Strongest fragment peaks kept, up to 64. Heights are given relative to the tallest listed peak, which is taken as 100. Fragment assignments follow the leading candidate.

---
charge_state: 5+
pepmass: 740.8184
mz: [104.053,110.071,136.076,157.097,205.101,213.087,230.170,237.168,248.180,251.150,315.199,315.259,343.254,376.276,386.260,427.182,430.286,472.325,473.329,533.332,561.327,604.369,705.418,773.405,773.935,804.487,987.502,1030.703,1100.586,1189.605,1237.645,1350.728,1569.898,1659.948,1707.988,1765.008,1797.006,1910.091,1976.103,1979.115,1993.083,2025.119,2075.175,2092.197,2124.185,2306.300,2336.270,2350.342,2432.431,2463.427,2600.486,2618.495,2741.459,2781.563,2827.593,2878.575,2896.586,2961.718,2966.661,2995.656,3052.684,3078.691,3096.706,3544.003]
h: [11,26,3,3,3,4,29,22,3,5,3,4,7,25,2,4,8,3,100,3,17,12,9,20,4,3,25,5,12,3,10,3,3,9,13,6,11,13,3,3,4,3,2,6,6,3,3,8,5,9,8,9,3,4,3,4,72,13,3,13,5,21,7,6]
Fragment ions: 104.053 [immonium M]; 110.071 [immonium H]; 136.076 [immonium Y]; 213.087 [int(PD)]; 230.170 [cleaved tag]; 237.168 [y_2++]; 251.150 [int(LH)]; 315.259 [a_1]; 343.254 [b_1]; 376.276 [y_1]; 427.182 [int(PDVD)]; 430.286 [b_2]; 473.329 [y_2]; 533.332 [a_3]; 561.327 [b_3]; 604.369 [y_3]; 705.418 [y_4]; 773.405 [b_5]; 804.487 [y_5]; 987.502 [b_7]; 1100.586 [b_8]; 1237.645 [b_9]; 1350.728 [b_10]; 1707.988 [b_11]; 1765.008 [b_12]; 1976.103 [b_14]; 1993.083 [y_14]; 2075.175 [b_15]; 2350.342 [y_15]; 2432.431 [b_16]; 2463.427 [y_16]; 2600.486 [y_17]; 2618.495 [b_18]; 2781.563 [b_19]; 2878.575 [b_20-H2O]; 2896.586 [b_20]; 2995.656 [b_21]; 3078.691 [b_22-H2O]; 3096.706 [b_22]
Best hit: [TMT6plex]-ISMPDVDLHLK[TMT6plex]GPNVK[TMT6plex]GEYDVTMPK[TMT6plex]
Probability: 99%
PTMs: a TMT 6/10/11-plex tag on the N-terminus, a TMT 6/10/11-plex tag on K11, a TMT 6/10/11-plex tag on K16 and a TMT 6/10/11-plex tag on K25; Precursor error: +0.1 ppm; Matched intensity: 82%; Bonds covered: 20 of 24; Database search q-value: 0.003; From protein: Neuroblast differentiation-associated protein AHNAK (AHNAK, Q09666); Residues: 818-842; Order taken from the database: P4-D5, V6-D7, P13-N14, G17-E18

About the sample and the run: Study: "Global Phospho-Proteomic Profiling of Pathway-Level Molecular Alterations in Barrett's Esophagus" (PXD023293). The sample was obtained from Homo sapiens. Sample conditions: material: esophageal biopsy; multiplexed: Barrett's esophagus, paired adjacent normal and non-Barrett's control biopsies. Digestion enzyme: trypsin. The data come from Q Exactive HF-X. The software merged each recognised isotope cluster into one peak at charge 1.